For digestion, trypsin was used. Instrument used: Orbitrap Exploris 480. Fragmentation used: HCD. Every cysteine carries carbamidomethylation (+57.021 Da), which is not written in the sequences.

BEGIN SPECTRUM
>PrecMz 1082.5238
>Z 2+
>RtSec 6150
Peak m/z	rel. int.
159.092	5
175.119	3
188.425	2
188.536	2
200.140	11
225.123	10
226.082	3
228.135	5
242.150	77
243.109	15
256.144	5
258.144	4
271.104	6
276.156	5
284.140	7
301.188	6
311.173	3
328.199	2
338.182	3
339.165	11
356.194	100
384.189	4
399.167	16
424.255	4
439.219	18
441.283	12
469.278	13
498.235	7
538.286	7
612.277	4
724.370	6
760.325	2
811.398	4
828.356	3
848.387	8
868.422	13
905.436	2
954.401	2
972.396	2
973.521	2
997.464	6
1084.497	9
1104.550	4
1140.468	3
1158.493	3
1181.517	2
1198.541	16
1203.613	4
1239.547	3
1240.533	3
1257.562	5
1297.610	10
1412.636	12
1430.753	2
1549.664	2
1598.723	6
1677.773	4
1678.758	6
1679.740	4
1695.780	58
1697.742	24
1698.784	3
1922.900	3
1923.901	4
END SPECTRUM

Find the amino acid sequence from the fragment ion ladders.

The neutral mass calculated from the precursor m/z 1082.5238 and charge 2+ is 2163.033 Da.

The y series is read from the C-terminus and starts from water plus a proton (19.018):
y2 276.156: +257.138 = a gap consistent with E + K, or R + T
y3 439.219: +163.063 = Y
y4 538.286: +99.067 = V
y5 724.370: +186.084 = W
y6 811.398: +87.028 = S
y7 868.422: +57.024 = G
y8 997.464: +129.042 = E
y9 1084.497: +87.033 = S
y10 1198.541: +114.044 = N
y11 1297.610: +99.069 = V
y12 1412.636: +115.026 = D
y13 1598.723: +186.087 = W
y14 1695.780: +97.057 = P
y16 1922.900: +227.120 = a gap consistent with A + R, or L/I + N, or Q + V
How far from the last y ion to MH+? 241.14 = a gap consistent with L/I + Q

b series, N-terminal end first, starting from the mass of a proton (1.007):
b2 242.150: +241.143 = a gap consistent with L/I + Q
b3 356.194: +114.044 = N
b4 469.278: +113.084 = L/I

The steps fix {241.143}NLPWDVNSEGSWVY{257.138}, where a mass stands for residues that they leave open. Any L could be I.

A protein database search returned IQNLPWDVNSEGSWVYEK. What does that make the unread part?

IQ weighs 241.143, for the gap of 241.143.
EK weighs 257.138, for the gap of 257.138.
Total: 2163.027 Da calculated, 2163.033 Da from the precursor.

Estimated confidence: secure
Fragment annotation: {"b3+": 356.19, "b2+": 242.15, "y14+": 1695.78, "y3+": 439.22, "int PWD": 399.17, "y10+": 1198.54, "int QN": 243.11, "y7+": 868.42, "b4+": 469.28, "a4+": 441.28, "y12+": 1412.64, "int NL-CO": 200.14, "b3-NH3+": 339.17, "y11+": 1297.61, "b2-NH3+": 225.12, "y9+": 1084.50, "y14++": 848.39, "int PW": 284.14, "y4+": 538.29, "int PWDV": 498.24, "y13+": 1598.72, "y8+": 997.46, "y5+": 724.37, "int NL": 228.14, "int PW-CO": 256.14, "y2+": 276.16, "imm W": 159.09, "y2-H2O+": 258.14, "int PWDVN": 612.28, "y16+ 13C": 1923.90, "y6+": 811.40, "y16+": 1922.90, "b3-H2O+": 338.18, "a3+": 328.20, "y10-NH3+": 1181.52}